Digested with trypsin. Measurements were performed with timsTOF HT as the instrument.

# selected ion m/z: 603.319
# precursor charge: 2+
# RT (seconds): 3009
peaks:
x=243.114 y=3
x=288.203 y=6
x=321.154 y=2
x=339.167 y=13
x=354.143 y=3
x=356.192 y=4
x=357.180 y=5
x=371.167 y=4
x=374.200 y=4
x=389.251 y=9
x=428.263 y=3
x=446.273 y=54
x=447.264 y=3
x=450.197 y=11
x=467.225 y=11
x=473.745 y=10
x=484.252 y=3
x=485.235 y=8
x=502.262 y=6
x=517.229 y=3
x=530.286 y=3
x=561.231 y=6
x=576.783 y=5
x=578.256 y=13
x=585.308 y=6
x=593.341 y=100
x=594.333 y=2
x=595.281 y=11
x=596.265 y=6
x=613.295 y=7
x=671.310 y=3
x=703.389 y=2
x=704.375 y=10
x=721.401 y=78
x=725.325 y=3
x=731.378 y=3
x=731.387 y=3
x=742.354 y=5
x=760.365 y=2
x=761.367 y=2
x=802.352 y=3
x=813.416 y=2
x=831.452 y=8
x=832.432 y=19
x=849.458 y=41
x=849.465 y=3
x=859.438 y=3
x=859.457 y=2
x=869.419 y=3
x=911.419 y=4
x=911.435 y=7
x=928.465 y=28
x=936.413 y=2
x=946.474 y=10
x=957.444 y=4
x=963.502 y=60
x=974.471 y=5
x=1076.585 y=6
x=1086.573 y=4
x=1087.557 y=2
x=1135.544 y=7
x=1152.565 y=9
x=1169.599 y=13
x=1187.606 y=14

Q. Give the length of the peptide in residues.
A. Its length is 10 residues.

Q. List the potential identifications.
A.
1) ELNQQFGTLR, very high, 99%

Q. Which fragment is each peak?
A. 288.203 -> y2 +LR, 389.251 -> y3 +T, 446.273 -> y4 +G, 593.341 -> y5 +F, 721.401 -> y6 +Q, 849.458 -> y7 +Q, 963.502 -> y8 +N, 1076.585 -> y9 +L, 357.180 -> b3 +ELN, 485.235 -> b4 +Q, 613.295 -> b5 +Q, 760.365 -> b6 +F, 428.263 -> y4-H2O, 703.389 -> y6-H2O, 704.375 -> y6-NH3, 831.452 -> y7-H2O, 832.432 -> y7-NH3, 946.474 -> y8-NH3, 473.745 -> y8-NH3++, 530.286 -> y9-NH3++, 339.167 -> b3-H2O, 467.225 -> b4-H2O, 595.281 -> b5-H2O, 596.265 -> b5-NH3, 742.354 -> b6-H2O, 356.192 -> internal-LNQ, 371.167 -> internal-NQQ, 484.252 -> internal-LNQQ

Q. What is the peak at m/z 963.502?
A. m/z 963.502 is due to y8, that is, the last 8 residues (NQQFGTLR), charge 1+.

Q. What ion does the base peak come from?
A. The peak at m/z 593.341 comes from y5, that is, the last 5 residues (FGTLR), charge 1+.

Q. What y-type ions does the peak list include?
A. y2, y3, y4, y5, y6, y7, y8 and y9.

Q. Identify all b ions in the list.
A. b3, b4, b5 and b6.